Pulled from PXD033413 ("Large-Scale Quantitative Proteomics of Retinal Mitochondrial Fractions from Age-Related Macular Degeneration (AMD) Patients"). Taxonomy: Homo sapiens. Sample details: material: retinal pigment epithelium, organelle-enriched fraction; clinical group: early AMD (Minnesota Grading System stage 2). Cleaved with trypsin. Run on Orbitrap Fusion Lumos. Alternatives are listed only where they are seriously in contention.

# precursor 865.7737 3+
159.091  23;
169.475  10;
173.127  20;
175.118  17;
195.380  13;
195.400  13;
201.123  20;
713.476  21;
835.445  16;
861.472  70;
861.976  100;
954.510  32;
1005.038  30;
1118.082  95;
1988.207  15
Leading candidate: SLC[Carbamidomethyl]PETWPTWAGRPQDGVAVLVR - probable
Calculated monoisotopic mass: 2594.3064 Da
Precursor error: -2.7 ppm
Share of listed intensity explained: 82%
Cleavages seen: 6 of 22
From protein: Unconventional myosin-Ic (MYO1C, O00159)
Location: 677-699
Residues whose order the peaks leave open: S1-L2, P4-E5, P8-V22
Ions assigned: Imm-W 159.09, a2 173.13, y1 175.12, b2 201.12, y16++ 861.47, y16++ 13C 861.98, y17++ 954.51, y18++ 1005.04, y20++ 1118.08